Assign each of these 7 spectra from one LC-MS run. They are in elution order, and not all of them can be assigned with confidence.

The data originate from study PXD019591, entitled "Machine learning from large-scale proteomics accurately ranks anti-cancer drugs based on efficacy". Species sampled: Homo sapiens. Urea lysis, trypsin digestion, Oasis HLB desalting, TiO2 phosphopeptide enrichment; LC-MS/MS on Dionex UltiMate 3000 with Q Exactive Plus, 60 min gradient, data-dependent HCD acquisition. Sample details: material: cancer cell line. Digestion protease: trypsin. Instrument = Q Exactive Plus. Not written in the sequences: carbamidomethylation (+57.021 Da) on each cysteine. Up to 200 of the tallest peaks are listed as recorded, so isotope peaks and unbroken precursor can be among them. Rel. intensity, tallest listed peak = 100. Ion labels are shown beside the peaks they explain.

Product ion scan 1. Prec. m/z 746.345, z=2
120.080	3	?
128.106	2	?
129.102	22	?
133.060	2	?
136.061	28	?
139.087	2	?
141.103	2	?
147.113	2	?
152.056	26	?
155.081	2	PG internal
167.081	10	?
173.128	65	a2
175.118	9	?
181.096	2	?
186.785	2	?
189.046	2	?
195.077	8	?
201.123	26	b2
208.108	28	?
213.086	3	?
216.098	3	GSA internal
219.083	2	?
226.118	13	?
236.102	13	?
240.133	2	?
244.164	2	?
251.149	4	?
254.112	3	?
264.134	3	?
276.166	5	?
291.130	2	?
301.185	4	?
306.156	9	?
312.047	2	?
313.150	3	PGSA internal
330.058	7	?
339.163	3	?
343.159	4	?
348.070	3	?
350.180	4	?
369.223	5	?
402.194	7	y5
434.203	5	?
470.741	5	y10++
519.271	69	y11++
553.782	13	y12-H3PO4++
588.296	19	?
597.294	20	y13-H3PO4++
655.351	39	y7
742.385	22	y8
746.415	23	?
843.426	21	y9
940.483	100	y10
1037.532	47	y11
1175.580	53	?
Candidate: TVSS[Phospho]PPTSPRPGSAA
P(correct): 0.90
Not ruled out: TVS[Phospho]SPPTSPRPGSAA 0.05
Too few site-determining ions to place the modification firmly.
Calculated mass: 1490.6766 Da
Source protein: Signal recognition particle subunit SRP72 (SRP72, O76094)
Residues: 618-632
Taxon: Homo sapiens
Termini: one end was not made by the enzyme

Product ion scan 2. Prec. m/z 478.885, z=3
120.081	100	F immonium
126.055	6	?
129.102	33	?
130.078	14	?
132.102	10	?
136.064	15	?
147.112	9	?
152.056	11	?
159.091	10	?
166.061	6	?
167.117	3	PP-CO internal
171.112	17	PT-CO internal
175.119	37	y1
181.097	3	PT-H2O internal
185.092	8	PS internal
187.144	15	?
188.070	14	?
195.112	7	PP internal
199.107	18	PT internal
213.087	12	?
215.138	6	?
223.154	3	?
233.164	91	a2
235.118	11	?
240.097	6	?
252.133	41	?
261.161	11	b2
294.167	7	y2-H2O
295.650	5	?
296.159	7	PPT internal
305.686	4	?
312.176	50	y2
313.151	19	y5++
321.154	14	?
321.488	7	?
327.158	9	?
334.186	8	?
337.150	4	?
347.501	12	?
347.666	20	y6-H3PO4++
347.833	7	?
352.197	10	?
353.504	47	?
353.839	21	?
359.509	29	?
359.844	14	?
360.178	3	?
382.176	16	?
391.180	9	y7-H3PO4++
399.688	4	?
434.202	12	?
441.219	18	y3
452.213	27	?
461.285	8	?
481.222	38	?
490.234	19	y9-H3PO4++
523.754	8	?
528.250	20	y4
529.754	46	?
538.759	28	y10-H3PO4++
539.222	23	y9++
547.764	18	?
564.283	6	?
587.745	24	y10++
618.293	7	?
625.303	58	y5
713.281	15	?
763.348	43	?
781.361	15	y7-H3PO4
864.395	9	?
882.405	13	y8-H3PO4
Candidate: FLPPTSS[Phospho]PSEHR
P(correct): 0.95
Calculated mass: 1433.6340 Da
Source protein: RalA-binding protein 1 (RALBP1, Q15311)
Residues: 5-16
Taxon: Homo sapiens
Termini: one end was not made by the enzyme

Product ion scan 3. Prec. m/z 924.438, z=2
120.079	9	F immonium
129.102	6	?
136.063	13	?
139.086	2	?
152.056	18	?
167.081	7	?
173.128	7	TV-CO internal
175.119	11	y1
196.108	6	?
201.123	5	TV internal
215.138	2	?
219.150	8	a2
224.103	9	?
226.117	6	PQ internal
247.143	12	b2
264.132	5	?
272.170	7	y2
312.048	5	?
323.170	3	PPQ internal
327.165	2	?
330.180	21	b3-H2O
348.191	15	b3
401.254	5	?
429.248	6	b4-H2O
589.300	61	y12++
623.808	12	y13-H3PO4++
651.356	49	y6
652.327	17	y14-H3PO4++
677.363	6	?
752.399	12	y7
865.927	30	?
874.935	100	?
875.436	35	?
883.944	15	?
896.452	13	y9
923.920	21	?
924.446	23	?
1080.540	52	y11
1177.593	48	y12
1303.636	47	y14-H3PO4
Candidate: VFTVGS[Phospho]PPSGSTPPQGPR
P(correct): 0.99
Calculated mass: 1846.8615 Da
Source protein: Serine/threonine-protein kinase ULK1 (ULK1, O75385)
Residues: 753-770
Taxon: Homo sapiens
Termini: one end was not made by the enzyme

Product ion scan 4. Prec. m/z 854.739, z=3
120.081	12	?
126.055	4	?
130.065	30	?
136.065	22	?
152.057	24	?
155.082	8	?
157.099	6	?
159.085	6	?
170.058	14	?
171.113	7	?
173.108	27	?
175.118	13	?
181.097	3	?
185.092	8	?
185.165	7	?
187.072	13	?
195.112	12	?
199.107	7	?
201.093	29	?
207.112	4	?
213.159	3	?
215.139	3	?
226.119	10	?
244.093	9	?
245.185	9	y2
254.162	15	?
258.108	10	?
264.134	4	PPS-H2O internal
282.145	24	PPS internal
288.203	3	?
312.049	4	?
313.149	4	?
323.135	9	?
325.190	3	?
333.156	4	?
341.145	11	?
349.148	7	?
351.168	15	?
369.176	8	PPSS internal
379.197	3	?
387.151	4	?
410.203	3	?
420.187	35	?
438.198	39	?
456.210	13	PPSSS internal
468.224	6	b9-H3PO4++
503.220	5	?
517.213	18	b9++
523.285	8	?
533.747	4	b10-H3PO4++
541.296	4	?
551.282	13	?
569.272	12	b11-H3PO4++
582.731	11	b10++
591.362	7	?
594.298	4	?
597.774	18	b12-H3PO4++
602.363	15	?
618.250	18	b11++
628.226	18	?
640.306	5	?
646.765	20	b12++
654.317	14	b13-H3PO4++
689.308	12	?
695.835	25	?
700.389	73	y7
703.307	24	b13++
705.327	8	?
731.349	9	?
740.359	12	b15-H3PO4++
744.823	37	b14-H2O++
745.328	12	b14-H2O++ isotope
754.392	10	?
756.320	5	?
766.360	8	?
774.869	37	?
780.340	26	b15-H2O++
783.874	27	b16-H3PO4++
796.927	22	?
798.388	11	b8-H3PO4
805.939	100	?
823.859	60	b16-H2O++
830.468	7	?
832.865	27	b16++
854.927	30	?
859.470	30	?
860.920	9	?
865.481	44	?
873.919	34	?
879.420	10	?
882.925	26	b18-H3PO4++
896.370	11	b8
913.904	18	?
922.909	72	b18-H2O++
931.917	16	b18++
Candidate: RSNS[Phospho]SGNLHMAGLTASPTPPSSSII
P(correct): 0.35
Not ruled out: RSNSS[Phospho]GNLHMAGLTASPTPPSSSII 0.35; RS[Phospho]NSSGNLHMAGLTASPTPPSSSII 0.20
Too few site-determining ions to place the modification firmly.
Source protein: Serine/threonine-protein kinase tousled-like 1 (TLK1, Q9UKI8)
Residues: 740-764
Taxon: Homo sapiens

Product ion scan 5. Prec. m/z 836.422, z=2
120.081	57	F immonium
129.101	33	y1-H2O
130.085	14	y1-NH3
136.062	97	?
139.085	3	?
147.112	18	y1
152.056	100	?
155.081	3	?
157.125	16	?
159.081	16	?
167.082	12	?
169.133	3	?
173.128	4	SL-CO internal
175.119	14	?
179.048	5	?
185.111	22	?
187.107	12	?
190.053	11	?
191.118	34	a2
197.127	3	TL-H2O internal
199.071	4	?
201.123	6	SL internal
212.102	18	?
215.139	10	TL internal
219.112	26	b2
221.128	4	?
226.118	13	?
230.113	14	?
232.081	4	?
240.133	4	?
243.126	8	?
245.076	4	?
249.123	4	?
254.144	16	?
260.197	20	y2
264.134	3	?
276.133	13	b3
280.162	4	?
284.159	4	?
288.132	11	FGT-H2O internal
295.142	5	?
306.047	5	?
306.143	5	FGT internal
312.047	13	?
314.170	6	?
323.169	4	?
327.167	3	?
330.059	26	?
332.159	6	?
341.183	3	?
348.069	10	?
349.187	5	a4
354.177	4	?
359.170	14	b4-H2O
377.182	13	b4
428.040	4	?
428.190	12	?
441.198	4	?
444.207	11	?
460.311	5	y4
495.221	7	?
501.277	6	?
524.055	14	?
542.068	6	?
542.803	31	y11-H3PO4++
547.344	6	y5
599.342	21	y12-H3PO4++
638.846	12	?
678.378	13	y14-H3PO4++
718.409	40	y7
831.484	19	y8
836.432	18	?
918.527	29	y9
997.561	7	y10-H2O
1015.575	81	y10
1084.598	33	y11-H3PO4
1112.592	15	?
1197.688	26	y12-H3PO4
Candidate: AFGTLS[Phospho]PSLGNSSILK
P(correct): 0.99
Calculated mass: 1670.8281 Da
Source protein: Nuclear pore complex protein Nup153 (NUP153, P49790)
Residues: 235-250
Taxon: Homo sapiens
Termini: one end was not made by the enzyme

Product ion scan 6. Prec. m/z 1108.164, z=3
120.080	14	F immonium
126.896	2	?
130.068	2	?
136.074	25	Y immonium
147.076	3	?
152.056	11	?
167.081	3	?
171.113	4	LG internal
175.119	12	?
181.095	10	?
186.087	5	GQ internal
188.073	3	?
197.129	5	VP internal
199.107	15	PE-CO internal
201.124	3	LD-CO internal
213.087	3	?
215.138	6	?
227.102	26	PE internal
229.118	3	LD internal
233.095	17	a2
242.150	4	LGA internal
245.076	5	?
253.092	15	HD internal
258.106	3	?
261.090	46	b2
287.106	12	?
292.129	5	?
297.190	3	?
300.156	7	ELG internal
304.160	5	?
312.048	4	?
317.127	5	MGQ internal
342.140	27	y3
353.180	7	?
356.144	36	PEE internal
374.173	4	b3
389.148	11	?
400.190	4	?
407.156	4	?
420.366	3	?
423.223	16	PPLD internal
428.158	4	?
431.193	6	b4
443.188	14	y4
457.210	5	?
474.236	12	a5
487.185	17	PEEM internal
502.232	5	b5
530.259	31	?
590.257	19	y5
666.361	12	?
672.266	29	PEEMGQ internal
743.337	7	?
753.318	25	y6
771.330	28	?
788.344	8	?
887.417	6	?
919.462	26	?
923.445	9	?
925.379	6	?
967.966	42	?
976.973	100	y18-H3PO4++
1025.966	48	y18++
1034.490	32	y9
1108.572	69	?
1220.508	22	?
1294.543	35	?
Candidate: MELGAPEEMGQVPPLDSRPSS[Phospho]PALYFTHDA
P(correct): 0.60
Not ruled out: MELGAPEEMGQVPPLDSRPS[Phospho]SPALYFTHDA 0.15; MELGAPEEMGQVPPLDS[Phospho]RPSSPALYFTHDA 0.10
Too few site-determining ions to place the modification firmly.
Source protein: TSC22 domain family protein 4 (TSC22D4, Q9Y3Q8)
Residues: 244-273
Taxon: Homo sapiens

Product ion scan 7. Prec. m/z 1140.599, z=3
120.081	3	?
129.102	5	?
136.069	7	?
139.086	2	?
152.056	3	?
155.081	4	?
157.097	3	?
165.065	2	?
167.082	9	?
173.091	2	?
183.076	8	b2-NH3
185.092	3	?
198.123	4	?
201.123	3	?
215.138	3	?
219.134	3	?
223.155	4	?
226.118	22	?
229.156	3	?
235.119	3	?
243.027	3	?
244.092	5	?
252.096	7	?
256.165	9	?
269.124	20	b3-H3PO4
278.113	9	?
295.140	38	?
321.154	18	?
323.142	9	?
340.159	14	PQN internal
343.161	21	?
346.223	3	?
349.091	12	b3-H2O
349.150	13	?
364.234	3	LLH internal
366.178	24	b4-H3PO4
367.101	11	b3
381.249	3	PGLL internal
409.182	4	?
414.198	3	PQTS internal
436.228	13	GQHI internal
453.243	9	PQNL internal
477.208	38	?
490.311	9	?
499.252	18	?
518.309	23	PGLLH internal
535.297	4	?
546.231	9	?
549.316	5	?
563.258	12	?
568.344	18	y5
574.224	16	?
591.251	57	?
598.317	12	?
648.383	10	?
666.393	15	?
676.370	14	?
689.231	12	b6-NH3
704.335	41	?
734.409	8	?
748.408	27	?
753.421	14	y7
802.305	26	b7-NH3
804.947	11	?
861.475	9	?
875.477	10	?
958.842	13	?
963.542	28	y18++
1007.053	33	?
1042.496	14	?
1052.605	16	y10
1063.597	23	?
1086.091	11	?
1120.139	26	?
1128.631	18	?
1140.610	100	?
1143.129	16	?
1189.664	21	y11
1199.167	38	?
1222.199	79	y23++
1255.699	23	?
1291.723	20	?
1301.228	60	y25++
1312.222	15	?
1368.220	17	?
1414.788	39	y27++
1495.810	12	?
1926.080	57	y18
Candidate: QAS[Phospho]PQNLGTPGLLHPQTSPLLHSLVGQHILSV
P(correct): 0.90
Calculated mass: 3418.7762 Da
Source protein: Multifunctional protein CAD (CAD, P27708)
Residues: 1898-1929
Taxon: Homo sapiens
Termini: one end was not made by the enzyme